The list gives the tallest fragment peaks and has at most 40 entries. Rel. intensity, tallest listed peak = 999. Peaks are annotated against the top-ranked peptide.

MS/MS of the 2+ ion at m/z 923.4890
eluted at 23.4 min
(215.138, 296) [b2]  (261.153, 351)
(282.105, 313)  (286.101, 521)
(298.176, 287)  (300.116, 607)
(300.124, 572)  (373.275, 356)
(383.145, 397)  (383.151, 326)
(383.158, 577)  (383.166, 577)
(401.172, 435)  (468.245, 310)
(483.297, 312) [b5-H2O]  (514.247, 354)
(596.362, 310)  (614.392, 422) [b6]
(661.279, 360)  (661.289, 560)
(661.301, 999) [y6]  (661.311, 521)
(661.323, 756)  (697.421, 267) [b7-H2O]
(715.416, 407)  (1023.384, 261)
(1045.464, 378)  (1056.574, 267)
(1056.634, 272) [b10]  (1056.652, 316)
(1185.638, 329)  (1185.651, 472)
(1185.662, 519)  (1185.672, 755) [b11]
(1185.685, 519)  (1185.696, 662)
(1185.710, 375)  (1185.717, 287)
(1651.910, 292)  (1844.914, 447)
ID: LTGKTITLEVEPSDTIE (confidence 90%)
Formula: C80H136N18O31; Theoretical neutral mass: 1844.9619 Da; Error: +0.8 ppm; Intensity explained: 19%; Backbone bonds with an ion: 4 of 16; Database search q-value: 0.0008

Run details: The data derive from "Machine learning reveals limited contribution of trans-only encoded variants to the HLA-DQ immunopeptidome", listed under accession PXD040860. Sample organism: Homo sapiens. Sample conditions: run type: fraction series; strain: IHW09052; material: HLA-homozygous B lymphoblastoid cells; medium: RPMI with 15% fetal bovine serum and sodium pyruvate; extract: HLA-DQ-bound peptides (SPVL3 antibody affinity eluate); fraction: RP-HPLC fraction 22. No digest: the peptides were measured without adding a protease. For these measurements the instrument was TripleTOF 5600.